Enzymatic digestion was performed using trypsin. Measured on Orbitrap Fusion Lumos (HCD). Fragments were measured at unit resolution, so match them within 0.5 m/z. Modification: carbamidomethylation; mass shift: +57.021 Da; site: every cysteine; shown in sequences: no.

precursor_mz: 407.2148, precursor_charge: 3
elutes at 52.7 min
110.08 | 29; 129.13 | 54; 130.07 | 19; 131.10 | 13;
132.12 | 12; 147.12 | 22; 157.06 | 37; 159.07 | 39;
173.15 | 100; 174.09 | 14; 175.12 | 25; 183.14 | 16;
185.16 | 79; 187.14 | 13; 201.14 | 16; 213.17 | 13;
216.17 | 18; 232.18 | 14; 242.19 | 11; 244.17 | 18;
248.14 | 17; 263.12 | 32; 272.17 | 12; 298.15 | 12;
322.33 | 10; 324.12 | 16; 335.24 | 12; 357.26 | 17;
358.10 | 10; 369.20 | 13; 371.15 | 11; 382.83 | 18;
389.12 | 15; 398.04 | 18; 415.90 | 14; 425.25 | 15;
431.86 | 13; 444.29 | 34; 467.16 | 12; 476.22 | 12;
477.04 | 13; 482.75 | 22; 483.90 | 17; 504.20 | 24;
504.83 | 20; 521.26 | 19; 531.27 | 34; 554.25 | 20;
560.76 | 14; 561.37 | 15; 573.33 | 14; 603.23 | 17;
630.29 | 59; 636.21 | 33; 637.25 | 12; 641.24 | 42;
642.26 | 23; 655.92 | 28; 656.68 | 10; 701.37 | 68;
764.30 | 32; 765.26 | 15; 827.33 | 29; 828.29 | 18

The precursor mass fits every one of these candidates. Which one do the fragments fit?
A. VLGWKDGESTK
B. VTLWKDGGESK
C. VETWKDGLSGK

Option: A; peptide: VLGWKDGESTK. b and y ions matched in the spectrum: 12 for A, 4 for B and 3 for C.

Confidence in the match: 99%
Annotated peaks: 147.12 is y1+ +K; 248.14 is y2+ +T; 335.24 is y3+ +S; 521.26 is y5+ +GE; 636.21 is y6+ +D; 764.30 is y7+ +K; 382.83 is y7++; 560.76 is y10++ +LGW; 213.17 is b2+ +VL; 129.13 is y1-H2O+; 185.16 is a2+; 242.19 is a3+; 504.20 is y9++ or y5-NH3+; 159.07 is immonium W; 637.25 is y6+ isotope; 765.26 is y7+ isotope